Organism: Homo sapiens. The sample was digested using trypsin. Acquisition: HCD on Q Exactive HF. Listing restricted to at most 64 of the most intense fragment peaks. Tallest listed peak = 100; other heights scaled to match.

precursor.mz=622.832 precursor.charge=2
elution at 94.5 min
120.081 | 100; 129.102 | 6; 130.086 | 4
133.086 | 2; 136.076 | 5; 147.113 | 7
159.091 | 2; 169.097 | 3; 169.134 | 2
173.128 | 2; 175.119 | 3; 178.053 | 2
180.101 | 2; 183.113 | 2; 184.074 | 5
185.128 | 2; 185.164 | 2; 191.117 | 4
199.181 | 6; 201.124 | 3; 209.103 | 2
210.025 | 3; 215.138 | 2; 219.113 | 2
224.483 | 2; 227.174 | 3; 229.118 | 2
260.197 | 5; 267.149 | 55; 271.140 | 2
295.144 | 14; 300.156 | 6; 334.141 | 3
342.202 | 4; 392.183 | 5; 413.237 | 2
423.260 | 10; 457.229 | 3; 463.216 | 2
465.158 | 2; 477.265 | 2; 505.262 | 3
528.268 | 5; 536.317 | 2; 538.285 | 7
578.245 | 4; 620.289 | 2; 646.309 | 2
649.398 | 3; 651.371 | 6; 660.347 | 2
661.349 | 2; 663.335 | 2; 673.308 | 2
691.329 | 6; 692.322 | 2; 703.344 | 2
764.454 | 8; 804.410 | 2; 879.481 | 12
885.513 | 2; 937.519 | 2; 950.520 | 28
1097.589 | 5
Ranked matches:
1) FFADLLDYIK (confidence 99%)
Mods: none; Elemental formula: C62H89N11O16; Explained intensity: 79%; Cleavages seen: 9 of 9; Protein match: Hypoxanthine-guanine phosphoribosyltransferase (HPRT1, P00492); Position in protein: 74-83
Fragment assignments: imm(F) at 120.081, y1-H2O+ at 129.102, y1-NH3+ at 130.086, imm(Y) at 136.076, y1+ at 147.113, internal FA-CO at 191.117, internal LL-CO at 199.181, internal DL-CO at 201.124, internal FA at 219.113, internal LL at 227.174, internal DL at 229.118, y2+ at 260.197, a2+ at 267.149, b2+ at 295.144, internal ADL at 300.156, internal FAD at 334.141, internal DLL at 342.202, internal LDY at 392.183, internal ADLL at 413.237, y3+ at 423.260, internal DLLD at 457.229, internal LLDY at 505.262, y4+ at 538.285, y5+ at 651.371, y6+ at 764.454, y7+ at 879.481, y8+ at 950.520, y9+ at 1097.589